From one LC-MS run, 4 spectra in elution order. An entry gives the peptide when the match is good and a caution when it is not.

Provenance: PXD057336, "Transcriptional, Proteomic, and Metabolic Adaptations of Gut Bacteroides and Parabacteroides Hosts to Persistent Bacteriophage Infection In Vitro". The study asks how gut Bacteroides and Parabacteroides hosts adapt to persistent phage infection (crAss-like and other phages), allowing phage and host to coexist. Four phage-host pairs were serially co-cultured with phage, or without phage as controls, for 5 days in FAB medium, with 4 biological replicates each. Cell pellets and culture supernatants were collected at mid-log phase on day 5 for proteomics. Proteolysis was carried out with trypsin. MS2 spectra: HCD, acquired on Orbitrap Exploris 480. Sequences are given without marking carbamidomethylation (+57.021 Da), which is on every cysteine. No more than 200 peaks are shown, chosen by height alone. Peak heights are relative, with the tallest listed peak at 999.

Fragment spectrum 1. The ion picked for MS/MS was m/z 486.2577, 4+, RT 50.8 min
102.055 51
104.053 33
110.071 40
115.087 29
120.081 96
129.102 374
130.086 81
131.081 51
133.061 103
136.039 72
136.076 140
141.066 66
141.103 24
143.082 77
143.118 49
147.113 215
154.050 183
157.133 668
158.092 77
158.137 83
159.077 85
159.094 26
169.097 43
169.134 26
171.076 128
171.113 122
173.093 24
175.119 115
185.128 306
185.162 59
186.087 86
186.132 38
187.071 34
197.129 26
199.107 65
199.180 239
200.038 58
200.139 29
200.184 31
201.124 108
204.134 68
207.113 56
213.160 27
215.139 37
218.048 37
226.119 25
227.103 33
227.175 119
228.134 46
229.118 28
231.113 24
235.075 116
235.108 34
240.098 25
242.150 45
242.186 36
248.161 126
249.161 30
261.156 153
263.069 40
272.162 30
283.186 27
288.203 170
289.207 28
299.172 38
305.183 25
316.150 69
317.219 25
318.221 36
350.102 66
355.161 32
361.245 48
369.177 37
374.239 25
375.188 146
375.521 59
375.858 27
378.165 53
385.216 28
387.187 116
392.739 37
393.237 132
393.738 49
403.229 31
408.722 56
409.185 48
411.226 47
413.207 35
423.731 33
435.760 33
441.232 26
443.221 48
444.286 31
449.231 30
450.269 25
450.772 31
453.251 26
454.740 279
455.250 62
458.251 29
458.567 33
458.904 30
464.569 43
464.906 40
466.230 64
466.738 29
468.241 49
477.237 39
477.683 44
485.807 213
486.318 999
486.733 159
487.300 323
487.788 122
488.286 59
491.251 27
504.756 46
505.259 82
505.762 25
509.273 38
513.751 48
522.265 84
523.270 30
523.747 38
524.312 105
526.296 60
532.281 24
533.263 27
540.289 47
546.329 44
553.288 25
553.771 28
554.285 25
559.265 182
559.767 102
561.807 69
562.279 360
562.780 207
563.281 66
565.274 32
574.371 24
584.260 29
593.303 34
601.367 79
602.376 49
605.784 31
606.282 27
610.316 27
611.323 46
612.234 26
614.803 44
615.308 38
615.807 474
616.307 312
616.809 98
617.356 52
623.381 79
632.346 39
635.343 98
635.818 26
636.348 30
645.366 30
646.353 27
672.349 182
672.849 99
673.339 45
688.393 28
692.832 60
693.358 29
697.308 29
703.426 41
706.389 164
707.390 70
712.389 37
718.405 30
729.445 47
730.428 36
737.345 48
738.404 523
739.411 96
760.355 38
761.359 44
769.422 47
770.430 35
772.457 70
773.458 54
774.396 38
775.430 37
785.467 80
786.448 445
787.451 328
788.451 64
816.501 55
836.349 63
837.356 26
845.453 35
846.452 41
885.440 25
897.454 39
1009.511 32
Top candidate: EAHAIIAIPEDNKHDLR, confident, 98%
Formula: C84H136N26O27; Precursor error: -2.6 ppm; Order taken from the database: E1-A4, I6-A7, D11-K13
Annotated peaks: 102.06 a1+, 110.07 imm H, 158.09 y1-NH3+, 173.09 a2+, 175.12 y1+, 288.20 y2+, 289.21 y2+ isotope, 375.19 y9+++, 375.52 y9+++ isotope, 375.86 y9+++ 2nd isotope, 385.22 y3-H2O+, 403.23 y3+, 409.19 b4+, 449.23 y7++, 513.75 y8++, 522.27 b5+, 523.27 b5+ isotope, 540.29 y4+, 553.77 y9-NH3++, 562.28 y9++, 562.78 y9++ isotope, 563.28 y9++ 2nd isotope, 693.36 b13-NH3++, 706.39 b7+, 707.39 b7+ isotope, 897.45 y7+
Likely interfering peptide: ALGQLNIKN (2+, m/z 485.79): 133.06 y1+, 185.13 b2+, 242.15 b3+, 261.16 y2+, 374.24 y3+, 488.29 y4+, 601.37 y5+, 786.45 y7+

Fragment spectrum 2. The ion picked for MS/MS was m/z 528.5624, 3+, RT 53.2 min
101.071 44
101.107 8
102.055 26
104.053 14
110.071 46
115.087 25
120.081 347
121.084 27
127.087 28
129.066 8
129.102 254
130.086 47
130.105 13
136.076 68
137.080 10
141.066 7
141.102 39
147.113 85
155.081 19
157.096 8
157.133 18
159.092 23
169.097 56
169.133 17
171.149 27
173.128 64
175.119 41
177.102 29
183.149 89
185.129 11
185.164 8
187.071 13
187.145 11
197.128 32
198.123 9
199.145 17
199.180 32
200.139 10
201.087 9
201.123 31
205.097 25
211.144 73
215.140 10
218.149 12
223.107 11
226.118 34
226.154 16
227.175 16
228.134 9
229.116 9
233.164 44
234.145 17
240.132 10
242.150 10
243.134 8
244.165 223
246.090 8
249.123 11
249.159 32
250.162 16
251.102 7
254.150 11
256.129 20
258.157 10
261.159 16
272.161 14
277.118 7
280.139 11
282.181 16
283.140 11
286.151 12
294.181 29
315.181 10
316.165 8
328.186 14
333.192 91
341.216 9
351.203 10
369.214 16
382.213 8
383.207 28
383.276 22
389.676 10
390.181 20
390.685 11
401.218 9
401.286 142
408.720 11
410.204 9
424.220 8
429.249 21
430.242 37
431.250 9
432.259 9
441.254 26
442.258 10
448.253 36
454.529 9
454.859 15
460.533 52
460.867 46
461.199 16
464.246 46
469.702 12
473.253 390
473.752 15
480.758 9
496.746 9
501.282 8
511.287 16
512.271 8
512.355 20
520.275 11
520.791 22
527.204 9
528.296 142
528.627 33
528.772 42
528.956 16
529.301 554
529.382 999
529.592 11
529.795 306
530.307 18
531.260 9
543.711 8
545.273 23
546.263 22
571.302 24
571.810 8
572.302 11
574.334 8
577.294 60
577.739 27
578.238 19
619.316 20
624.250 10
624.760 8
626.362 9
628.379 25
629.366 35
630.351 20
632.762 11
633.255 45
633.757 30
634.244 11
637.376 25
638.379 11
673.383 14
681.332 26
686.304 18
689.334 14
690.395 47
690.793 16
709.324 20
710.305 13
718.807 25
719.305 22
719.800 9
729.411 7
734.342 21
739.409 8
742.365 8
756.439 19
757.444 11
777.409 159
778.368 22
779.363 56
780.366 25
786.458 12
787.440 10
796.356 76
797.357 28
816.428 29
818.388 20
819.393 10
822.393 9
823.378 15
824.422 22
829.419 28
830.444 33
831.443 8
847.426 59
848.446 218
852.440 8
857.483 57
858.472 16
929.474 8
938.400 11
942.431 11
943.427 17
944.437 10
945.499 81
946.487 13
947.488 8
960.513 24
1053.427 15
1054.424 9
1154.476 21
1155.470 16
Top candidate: FGPQTDDHDYNFK, confident, 99%
Formula: C71H94N18O24; Precursor error: -2.2 ppm; Order taken from the database: P3-Q4, H8-D9, Y10-N11
Annotated peaks: 101.07 imm Q, 101.11 imm K, 110.07 imm H, 120.08 imm F, 121.08 imm F isotope, 129.10 y1-H2O+, 130.09 y1-NH3+, 130.11 y1-H2O+ isotope, 136.08 imm Y, 137.08 imm Y isotope, 147.11 y1+, 177.10 a2+, 205.10 b2+, 286.15 y4++, 294.18 y2+, 460.53 y11+++, 460.87 y11+++ isotope, 461.20 y11+++ 2nd isotope, 469.70 y7++, 531.26 b5+, 577.74 y9++, 578.24 y9++ isotope, 632.76 y10-H2O++, 633.26 y10-NH3++, 633.76 y10-NH3++ isotope, 718.81 y12++, 719.31 y12++ isotope, 719.80 y12++ 2nd isotope, 823.38 y6+, 938.40 y7+, 1053.43 y8+, 1054.42 y8+ isotope, 1154.48 y9+, 1155.47 y9+ isotope

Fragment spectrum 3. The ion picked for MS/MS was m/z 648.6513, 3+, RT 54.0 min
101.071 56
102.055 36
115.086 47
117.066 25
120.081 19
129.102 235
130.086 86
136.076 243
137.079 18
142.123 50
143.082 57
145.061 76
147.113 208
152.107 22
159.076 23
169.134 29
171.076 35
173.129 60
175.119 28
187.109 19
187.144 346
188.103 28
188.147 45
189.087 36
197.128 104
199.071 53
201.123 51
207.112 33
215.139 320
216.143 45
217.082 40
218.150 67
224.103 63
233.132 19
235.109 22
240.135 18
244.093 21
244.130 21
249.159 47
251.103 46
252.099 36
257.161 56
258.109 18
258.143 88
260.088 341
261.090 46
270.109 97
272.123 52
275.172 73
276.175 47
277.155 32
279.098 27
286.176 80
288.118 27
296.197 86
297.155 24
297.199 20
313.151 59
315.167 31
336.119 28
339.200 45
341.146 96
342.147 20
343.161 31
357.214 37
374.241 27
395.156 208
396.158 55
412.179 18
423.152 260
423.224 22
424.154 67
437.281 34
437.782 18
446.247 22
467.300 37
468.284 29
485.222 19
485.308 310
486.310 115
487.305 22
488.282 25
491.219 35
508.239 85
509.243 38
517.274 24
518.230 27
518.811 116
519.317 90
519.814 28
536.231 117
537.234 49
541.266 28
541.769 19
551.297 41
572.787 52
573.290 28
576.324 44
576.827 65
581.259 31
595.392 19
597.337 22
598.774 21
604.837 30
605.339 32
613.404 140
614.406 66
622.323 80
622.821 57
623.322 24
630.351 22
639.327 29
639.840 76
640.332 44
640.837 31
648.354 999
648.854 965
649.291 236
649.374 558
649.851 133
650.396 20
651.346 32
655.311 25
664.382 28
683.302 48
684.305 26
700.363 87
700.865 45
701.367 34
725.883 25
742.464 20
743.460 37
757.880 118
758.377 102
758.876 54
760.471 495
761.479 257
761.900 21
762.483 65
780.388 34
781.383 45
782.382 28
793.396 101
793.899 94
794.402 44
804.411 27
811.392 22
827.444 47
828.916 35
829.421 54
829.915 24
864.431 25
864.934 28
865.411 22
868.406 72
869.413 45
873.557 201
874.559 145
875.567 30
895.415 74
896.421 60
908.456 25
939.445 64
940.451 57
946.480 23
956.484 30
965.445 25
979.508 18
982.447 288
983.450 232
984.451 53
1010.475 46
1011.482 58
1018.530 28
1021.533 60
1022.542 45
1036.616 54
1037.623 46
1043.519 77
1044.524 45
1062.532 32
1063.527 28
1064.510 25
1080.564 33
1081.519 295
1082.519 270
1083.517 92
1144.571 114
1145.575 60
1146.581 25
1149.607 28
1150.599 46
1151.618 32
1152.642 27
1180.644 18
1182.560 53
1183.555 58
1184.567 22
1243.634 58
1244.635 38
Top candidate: ESAAADGVVTSEYITM[+15.9949]KR, confident, 99%
Formula: C81H134N22O31S; Precursor error: +0.8 ppm; Order taken from the database: E1-S2, G7-V8, T15-K17
Annotated peaks: 102.06 a1+, 136.08 imm Y, 137.08 imm Y isotope, 175.12 y1+, 189.09 a2+, 199.07 b2-H2O+, 217.08 b2+, 270.11 b3-H2O+, 288.12 b3+, 341.15 b4-H2O+, 342.15 b4-H2O+ isotope, 412.18 b5-H2O+, 551.30 y4+, 572.79 y9++, 573.29 y9++ isotope, 622.32 y10++, 622.82 y10++ isotope, 623.32 y10++ 2nd isotope, 664.38 y5+, 683.30 b8-H2O+, 684.31 b8-H2O+ isotope, 700.36 y12++, 700.87 y12++ isotope, 701.37 y12++ 2nd isotope, 725.88 y13-CH4SO++, 757.88 y13++, 758.38 y13++ isotope, 758.88 y13++ 2nd isotope, 793.40 y14++, 793.90 y14++ isotope, 794.40 y14++ 2nd isotope, 827.44 y6+, 828.92 y15++, 829.42 y15++ isotope, 829.92 y15++ 2nd isotope, 864.43 y16++, 864.93 y16++ isotope, 956.48 y7+, 1043.52 y8+, 1044.52 y8+ isotope, 1080.56 y9-CH4SO+, 1144.57 y9+, 1145.58 y9+ isotope, 1146.58 y9+ 2nd isotope, 1243.63 y10+, 1244.64 y10+ isotope
Likely interfering peptide: SGDYIFKPIQK (2+, m/z 648.35): 145.06 b2+, 147.11 y1+, 260.09 b3+, 275.17 y2+, 423.15 b4+, 485.31 y4+, 536.23 b5+, 613.40 y5+, 760.47 y6+, 811.39 b7+, 873.56 y7+, 908.46 b8+, 1021.53 b9+, 1036.62 y8+

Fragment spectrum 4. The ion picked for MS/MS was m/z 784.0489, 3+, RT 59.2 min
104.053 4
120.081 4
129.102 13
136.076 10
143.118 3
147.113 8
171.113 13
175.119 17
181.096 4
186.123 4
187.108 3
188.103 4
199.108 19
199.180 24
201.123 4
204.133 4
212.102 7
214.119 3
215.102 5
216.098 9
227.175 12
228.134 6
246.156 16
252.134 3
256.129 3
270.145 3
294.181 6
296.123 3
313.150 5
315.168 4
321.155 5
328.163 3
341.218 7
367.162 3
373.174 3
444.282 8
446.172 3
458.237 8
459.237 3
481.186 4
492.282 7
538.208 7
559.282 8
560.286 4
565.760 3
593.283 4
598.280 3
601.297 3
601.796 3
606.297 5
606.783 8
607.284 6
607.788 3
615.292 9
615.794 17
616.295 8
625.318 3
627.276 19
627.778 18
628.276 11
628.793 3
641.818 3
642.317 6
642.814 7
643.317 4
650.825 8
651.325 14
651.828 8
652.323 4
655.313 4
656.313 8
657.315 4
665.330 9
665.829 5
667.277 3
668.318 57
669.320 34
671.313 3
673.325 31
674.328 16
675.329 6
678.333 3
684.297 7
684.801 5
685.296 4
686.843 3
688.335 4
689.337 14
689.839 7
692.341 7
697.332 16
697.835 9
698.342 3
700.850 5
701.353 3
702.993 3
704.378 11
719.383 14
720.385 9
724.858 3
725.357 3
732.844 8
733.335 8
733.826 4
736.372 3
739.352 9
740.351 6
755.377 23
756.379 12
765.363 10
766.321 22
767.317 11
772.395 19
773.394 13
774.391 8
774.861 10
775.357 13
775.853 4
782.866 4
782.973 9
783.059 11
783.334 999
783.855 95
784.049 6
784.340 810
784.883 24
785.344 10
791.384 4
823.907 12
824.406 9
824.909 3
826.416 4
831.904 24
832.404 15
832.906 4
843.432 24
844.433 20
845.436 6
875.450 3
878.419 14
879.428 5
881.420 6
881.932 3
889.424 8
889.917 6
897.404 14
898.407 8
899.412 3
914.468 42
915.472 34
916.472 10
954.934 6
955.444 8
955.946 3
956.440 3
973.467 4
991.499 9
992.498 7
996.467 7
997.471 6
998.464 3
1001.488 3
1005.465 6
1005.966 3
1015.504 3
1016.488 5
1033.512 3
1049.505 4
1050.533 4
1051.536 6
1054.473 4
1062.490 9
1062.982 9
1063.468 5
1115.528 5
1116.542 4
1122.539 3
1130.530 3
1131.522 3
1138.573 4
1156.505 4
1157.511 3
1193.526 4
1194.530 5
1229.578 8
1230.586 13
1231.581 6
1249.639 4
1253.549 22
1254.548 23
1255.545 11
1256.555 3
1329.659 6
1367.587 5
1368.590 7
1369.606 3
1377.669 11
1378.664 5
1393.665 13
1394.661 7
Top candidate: LLNTMDPTAPGTM[+15.9949]ISNDTEKGK, possible, 60% / LLNTM[+15.9949]DPTAPGTMISNDTEKGK, unlikely, 35%
Positional isomers that this scan does not fully resolve.
Annotated peaks (first sequence): 104.05 imm M, 129.10 y1-H2O+, 147.11 y1+, 186.12 y2-H2O+, 187.11 y2-NH3+, 199.18 a2+, 204.13 y2+, 227.18 b2+, 341.22 b3+, 671.31 b6-NH3+, 688.34 b6+, 697.33 y13++, 697.84 y13++ isotope, 698.34 y13++ 2nd isotope, 700.85 y14-CH4SO++, 701.35 y14-CH4SO++ isotope, 732.84 y14++, 774.86 y15-NH3++, 775.36 y15-NH3++ isotope, 775.85 y15-NH3++ 2nd isotope, 784.05 parent+++, 791.38 y7+, 831.90 y16++, 832.40 y16++ isotope, 832.91 y16++ 2nd isotope, 878.42 y8+, 879.43 y8+ isotope, 889.42 y17++, 954.93 y18++, 955.44 y18++ isotope, 955.95 y18++ 2nd isotope, 956.44 y18++ 3rd isotope, 973.47 y19-CH4SO++, 991.50 y9+, 992.50 y9+ isotope, 996.47 y19-H2O++, 1005.47 y19++, 1005.97 y19++ isotope, 1062.49 y20++, 1329.66 y13-CH4SO+, 1393.67 y13+, 1394.66 y13+ isotope
Likely interfering peptide: TPNPCVMCNPTFK (2+, m/z 783.35): 199.11 b2+, 294.18 y2+, 313.15 b3+, 492.28 y4+, 1253.55 y10+, 1367.59 y11+